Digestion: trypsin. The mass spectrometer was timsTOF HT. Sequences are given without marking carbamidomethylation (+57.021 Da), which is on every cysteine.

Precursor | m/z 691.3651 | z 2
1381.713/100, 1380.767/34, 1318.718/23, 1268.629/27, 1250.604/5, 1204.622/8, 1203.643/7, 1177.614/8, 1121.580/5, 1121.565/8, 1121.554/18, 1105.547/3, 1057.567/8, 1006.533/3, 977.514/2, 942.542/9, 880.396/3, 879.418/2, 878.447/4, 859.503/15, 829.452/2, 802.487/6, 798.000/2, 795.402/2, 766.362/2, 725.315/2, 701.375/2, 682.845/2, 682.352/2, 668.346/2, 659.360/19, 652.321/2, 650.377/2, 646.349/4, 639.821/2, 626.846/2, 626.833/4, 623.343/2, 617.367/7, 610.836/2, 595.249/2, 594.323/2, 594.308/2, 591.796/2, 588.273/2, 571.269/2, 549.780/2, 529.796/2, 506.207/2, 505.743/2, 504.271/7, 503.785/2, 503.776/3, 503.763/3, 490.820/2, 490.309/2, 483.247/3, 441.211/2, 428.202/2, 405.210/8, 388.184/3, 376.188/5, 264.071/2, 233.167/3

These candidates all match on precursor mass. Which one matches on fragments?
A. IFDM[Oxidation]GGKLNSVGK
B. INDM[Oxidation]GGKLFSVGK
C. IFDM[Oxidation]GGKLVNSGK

Best fit: C
Compare the matched b and y ions: 10 for A, 2 for B and 12 for C.

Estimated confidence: 0.99
Peak annotations:
1381.71  p
1268.63  y12
659.36  p-CH4SO(2+)
859.50  y9
942.54  y10-CH4SO
405.21  y4
1057.57  y11-CH4SO
1121.57  y11
617.37  y6
504.27  y5
802.49  y8
376.19  b3
1250.60  y12-H2O
878.45  b8
503.78  y10(2+)
1006.53  y10
388.18  y4-NH3
233.17  a2
977.51  b9
682.35  p-H2O(2+)
682.85  p-NH3(2+)